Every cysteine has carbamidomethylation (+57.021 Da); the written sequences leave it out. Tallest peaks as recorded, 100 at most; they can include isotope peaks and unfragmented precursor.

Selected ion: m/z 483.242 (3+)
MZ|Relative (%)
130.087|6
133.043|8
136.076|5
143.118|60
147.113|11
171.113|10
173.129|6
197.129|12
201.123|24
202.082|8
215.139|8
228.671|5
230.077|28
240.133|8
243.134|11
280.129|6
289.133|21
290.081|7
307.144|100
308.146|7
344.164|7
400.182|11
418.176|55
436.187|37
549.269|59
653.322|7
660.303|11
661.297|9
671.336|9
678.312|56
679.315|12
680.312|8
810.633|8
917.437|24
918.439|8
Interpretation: AVNDLGTVEIECK, probability 99%
Modified residues: only the fixed ones | Matched intensity: 91% | Source protein: Myosin-binding protein C, slow-type (Mybpc1, A0A571BEN1) | Residues: 1090-1102 | Protein's organism: Mus musculus | Order taken from the database: A1-V2, N3-D4, L5-T7
Peaks accounted for: {"307.144": "y2", "143.118": "a2", "549.269": "y4", "678.312": "y5", "418.176": "y3-H2O", "436.187": "y3", "230.077": "internal ND", "201.123": "internal TV", "917.437": "y8-H2O", "289.133": "y2-H2O", "679.315": "y5 isotope", "400.182": "b4", "660.303": "y5-H2O", "147.113": "y1", "243.134": "internal EI", "171.113": "b2", "671.336": "b7", "680.312": "y5 2nd isotope", "133.043": "imm(C(cam))", "215.139": "internal EI-CO", "202.082": "internal ND-CO", "918.439": "y8-H2O isotope", "653.322": "b7-H2O", "290.081": "internal EC", "308.146": "y2 isotope", "173.129": "internal TV-CO", "130.087": "y1-NH3"}

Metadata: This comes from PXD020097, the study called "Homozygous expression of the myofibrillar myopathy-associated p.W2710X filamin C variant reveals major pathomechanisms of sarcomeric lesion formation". Source organism: Mus musculus. Sample details: material: soleus muscle fiber sarcoplasm, laser-microdissected; extract: tryptic digest. Enzyme used for proteolysis: trypsin. The data come from Q Exactive.